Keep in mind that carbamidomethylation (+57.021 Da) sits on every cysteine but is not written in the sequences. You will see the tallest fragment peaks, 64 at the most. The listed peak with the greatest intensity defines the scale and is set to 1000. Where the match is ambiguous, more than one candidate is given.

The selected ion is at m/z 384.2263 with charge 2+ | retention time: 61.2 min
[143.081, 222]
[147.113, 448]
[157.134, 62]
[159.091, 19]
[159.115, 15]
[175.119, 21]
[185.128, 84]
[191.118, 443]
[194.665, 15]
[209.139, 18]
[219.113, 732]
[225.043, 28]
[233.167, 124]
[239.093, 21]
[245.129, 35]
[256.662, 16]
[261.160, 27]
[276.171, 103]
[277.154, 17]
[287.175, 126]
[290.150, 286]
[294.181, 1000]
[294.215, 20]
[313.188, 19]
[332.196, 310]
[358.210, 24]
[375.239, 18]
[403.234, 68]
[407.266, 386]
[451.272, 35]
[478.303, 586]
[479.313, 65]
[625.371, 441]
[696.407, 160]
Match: AAFALFK
Confidence in the match: almost certain, 99%
Formula: C39H58N8O8
Error: +0.4 ppm
Protein: Steroid 17-alpha-hydroxylase/17,20 lyase (CYP17A1, Q95328)
Residues: 130-136
Protein's organism: Equus caballus
Precursor neutral mass: 766.438 Da
Stretches of unproven order: none
Ions assigned: 143.081 is b2; 147.113 is y1; 157.134 is int AL-28; 185.128 is int AL; 191.118 is int AF-28; 219.113 is int AF; 233.167 is int LF-28; 261.160 is int LF; 276.171 is y2-18; 277.154 is y2-17; 290.150 is b3; 294.181 is y2; 313.188 is y5^2+; 332.196 is int FAL; 403.234 is int AFAL; 407.266 is y3; 478.303 is y4; 625.371 is y5; 696.407 is y6

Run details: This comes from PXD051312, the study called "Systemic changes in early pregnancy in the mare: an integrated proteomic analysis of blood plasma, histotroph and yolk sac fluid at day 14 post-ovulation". Biological source: Equus caballus. Proteins were cut into peptides with trypsin. The method of fragmentation was HCD.